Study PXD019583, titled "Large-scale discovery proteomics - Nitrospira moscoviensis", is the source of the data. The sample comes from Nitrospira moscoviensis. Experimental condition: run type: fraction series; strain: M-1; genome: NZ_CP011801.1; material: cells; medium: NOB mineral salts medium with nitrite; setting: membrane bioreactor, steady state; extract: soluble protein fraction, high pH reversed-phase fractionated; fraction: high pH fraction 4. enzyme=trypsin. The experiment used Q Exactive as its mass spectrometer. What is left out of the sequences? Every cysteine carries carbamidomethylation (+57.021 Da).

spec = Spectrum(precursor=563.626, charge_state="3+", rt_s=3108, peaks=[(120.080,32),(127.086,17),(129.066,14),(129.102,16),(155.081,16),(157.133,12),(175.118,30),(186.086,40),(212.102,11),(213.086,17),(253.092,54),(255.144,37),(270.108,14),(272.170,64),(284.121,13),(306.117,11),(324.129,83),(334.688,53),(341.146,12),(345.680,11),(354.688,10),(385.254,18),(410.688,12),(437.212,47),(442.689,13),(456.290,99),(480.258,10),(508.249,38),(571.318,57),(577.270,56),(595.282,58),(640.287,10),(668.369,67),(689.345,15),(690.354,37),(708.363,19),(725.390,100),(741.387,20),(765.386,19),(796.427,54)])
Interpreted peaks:
725.390	y7
456.290	y4
324.129	b3
668.369	y6
272.170	y2
595.282	b6
571.318	y5
577.270	b6-18
796.427	y8
253.092	b2
334.688	y6^2
437.212	b4
186.086	int. GQ
508.249	b5
690.354	b7-18
255.144	y2-17
175.118	y1
708.363	b7
765.386	b8
385.254	y3
213.086	int. PD
127.086	int. GP-28
155.081	int. GP
129.066	int. AG
270.108	int. GPD
284.121	int. PDA
341.146	int. AGPD
345.680	b7-18^2
306.117	b3-18
480.258	a5
354.688	b7^2
Interpretation: DHAIASLGQAGPDAIPR
Confidence: firm
Modifications: none
Elemental formula: C72H117N23O24
Calculated mass: 1687.8642 Da
Backbone bonds with an ion: 15 of 16
Source protein: HEAT repeat domain-containing protein (NITMOv2_4496, A0A0K2GIV2)
Species: Nitrospira moscoviensis
Measured neutral mass: 1687.856 Da